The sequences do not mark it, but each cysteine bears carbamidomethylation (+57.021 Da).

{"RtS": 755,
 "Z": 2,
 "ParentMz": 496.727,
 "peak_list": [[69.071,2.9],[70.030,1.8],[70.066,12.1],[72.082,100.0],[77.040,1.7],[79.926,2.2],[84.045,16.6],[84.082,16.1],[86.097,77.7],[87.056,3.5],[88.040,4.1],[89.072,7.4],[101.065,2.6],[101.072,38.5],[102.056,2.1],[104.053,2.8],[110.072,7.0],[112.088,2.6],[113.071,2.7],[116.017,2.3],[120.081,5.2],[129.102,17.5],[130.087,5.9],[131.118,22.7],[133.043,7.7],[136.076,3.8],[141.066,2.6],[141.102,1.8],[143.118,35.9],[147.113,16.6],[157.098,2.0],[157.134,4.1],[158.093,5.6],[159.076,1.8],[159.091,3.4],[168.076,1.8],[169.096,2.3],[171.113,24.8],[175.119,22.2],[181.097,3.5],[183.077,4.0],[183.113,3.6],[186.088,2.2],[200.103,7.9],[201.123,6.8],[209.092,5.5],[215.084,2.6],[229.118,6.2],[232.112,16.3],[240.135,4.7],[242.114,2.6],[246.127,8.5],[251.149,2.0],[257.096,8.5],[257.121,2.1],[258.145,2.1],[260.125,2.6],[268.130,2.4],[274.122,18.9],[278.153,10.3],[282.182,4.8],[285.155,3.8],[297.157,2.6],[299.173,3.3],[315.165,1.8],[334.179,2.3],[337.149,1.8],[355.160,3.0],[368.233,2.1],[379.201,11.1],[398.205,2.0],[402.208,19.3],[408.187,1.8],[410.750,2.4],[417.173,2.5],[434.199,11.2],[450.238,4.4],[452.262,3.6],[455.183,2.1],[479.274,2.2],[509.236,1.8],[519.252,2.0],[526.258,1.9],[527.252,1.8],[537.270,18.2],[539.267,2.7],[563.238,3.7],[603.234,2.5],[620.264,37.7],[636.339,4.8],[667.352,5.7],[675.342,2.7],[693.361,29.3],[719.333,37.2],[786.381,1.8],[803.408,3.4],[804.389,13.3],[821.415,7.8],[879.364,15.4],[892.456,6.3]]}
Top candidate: ICVGESGDR, secure
Modified residues: only the fixed ones
Monoisotopic mass: 991.4393 Da
Matched intensity: 42%
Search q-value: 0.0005
Precursor neutral mass: 991.439 Da
Peak annotations: 72.08 (imm. V), 84.05 (imm. E-H2O), 86.10 (imm. L/I), 88.04 (imm. D), 102.06 (imm. E), 112.09 (imm. R-NH3), 133.04 (imm. C(cam)), 158.09 (y1-NH3), 175.12 (y1), 209.09 (y4-NH3++), 246.13 (a2), 274.12 (b2), 417.17 (y4-NH3), 434.20 (y4), 563.24 (y5), 603.23 (y6-NH3), 620.26 (y6), 719.33 (y7), 879.36 (y8)

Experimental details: The peptides result from digestion with trypsin. Note that fragmentation was by HCD.